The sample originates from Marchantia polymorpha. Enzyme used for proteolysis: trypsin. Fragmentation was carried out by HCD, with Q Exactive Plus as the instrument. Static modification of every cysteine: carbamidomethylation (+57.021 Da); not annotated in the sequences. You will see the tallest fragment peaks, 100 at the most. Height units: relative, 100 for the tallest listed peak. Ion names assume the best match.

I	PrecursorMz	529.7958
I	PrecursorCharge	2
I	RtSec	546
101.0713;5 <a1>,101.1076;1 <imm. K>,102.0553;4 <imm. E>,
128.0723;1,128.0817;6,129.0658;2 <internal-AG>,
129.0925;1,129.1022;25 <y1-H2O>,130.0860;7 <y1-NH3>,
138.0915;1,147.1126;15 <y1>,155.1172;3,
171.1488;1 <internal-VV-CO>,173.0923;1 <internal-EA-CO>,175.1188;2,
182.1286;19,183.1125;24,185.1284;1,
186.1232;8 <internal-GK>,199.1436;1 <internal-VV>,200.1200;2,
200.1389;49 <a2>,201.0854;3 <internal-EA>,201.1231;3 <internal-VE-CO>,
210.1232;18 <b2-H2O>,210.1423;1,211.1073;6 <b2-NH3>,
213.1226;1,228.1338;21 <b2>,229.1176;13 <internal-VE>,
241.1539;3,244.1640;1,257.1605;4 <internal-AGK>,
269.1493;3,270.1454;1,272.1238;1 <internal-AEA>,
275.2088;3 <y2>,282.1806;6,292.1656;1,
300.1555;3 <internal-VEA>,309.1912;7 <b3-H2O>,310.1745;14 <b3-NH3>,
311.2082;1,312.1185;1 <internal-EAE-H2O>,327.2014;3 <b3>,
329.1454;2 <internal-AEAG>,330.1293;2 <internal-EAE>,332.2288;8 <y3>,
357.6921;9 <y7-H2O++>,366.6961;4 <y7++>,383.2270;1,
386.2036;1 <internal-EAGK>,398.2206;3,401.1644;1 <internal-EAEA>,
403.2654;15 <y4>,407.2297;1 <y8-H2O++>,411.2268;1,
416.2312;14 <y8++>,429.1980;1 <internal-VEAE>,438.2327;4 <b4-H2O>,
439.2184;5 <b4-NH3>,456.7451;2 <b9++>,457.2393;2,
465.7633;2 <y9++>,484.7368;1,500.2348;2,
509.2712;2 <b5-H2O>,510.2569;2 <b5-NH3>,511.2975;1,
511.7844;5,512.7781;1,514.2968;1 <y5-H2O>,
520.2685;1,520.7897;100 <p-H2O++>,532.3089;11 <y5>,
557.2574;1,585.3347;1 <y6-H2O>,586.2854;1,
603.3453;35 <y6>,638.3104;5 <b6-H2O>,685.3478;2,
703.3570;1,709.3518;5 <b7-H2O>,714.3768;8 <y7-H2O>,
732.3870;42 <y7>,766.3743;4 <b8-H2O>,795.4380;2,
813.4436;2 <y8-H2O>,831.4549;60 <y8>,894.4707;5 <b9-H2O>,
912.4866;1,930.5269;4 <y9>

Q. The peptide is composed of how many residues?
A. Its length is 10 residues.

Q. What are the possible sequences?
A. QVVEAEAGKK (0.99)

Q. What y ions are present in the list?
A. y1, y2, y3, y4, y5, y6, y7, y8 and y9.

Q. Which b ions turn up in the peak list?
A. b2, b3 and b9.

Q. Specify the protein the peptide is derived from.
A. Uncharacterized protein (Mp_1g07850, A0AAF6AMQ8), residues 126 to 135.

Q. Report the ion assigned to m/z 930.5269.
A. mz=930.5269; ion=y9; description=the last 9 residues (VVEAEAGKK), charge 1+